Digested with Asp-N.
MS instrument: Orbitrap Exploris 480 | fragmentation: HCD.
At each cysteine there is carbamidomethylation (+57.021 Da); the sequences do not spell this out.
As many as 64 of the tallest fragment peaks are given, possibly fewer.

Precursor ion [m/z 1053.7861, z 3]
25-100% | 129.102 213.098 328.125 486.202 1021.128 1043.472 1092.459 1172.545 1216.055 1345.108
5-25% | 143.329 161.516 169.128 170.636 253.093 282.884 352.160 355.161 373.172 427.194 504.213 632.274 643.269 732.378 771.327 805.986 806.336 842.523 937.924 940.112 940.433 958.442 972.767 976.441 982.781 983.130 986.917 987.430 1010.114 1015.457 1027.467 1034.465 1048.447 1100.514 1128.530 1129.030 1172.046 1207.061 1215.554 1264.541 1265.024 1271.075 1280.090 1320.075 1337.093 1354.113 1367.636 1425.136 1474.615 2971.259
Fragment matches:
y2+ 213.10
internal DH 253.09
y3+ 328.13
internal VDH 352.16
b3-H2O+ 355.16
b3+ 373.17
y4+ 427.19
b4-H2O+ 486.20
b4+ 504.21
b5+ 632.27
y6+ 643.27
y7+ 771.33
b7+ 806.34
y17-H3PO4++ 937.92
b9+ 976.44
y17++ 986.92
p-H3PO4+++ 1021.13
y19-H3PO4++ 1043.47
y19++ 1092.46
y21-H3PO4++ 1128.53
y21-H3PO4++ M+1 1129.03
y22-H3PO4++ 1172.05
y22-H3PO4++ M+1 1172.55
y23-H3PO4++ 1215.55
y23-H3PO4++ M+1 1216.06
y23++ 1264.54
y25-H3PO4++ 1345.11
b25-H3PO4++ 1367.64
b26-H3PO4++ 1425.14
Possible peptides: {"DEKMQSSGIPNGGHIRQES(+79.97)QEQSEVDHG": "favoured, 80%", "another sequence or form": "outside chance, 20%"}
Measured neutral mass: 3158.336 Da